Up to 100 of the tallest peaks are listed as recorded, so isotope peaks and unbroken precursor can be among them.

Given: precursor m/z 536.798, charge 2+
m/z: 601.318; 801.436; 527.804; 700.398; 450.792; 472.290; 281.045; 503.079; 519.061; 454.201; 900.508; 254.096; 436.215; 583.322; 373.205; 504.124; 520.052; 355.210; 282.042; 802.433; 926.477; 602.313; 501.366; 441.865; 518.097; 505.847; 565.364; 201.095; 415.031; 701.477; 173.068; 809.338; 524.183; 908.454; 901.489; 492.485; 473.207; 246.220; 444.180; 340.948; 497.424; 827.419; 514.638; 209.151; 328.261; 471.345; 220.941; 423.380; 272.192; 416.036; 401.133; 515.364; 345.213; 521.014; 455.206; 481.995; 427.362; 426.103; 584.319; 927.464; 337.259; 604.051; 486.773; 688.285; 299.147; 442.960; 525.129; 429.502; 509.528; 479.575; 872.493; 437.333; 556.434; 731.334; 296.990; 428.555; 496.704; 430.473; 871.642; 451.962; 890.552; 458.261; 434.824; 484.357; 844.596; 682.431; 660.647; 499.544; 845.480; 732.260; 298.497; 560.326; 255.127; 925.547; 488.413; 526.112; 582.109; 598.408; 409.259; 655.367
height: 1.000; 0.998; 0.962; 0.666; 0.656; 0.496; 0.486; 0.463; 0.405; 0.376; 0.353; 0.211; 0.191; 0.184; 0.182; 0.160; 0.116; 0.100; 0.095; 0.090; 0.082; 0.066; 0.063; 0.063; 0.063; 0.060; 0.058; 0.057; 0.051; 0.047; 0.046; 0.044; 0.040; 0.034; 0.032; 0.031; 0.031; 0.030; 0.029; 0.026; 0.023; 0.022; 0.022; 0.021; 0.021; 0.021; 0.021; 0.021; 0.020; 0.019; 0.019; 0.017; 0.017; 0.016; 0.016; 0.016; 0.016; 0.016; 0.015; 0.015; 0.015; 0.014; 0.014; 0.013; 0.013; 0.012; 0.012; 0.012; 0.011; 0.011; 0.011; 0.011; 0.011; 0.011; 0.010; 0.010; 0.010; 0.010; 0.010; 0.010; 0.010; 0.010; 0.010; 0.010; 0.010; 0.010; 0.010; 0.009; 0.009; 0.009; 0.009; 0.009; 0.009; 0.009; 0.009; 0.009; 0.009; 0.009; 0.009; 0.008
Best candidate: ATVTVEPEVK (almost certain, 99%)
Modifications: none
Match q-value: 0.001
Order not fixed by the main ion series: A1-T2, P7-E8
Assigned peaks:
mz,ion
700.398,y6
801.436,y7
900.508,y8
373.205,b4
472.290,b5
601.318,b6
827.419,b8
926.477,b9
355.210,b4-H2O
583.322,b6-H2O
908.454,b9-H2O
345.213,a4
527.804,precursor-H2O^2
584.319,b6-H2O M+1
602.313,b6 M+1
802.433,y7 M+1

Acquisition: Peptides were produced with trypsin as the protease. MS instrument: LTQ Orbitrap Velos | fragmentation: CID.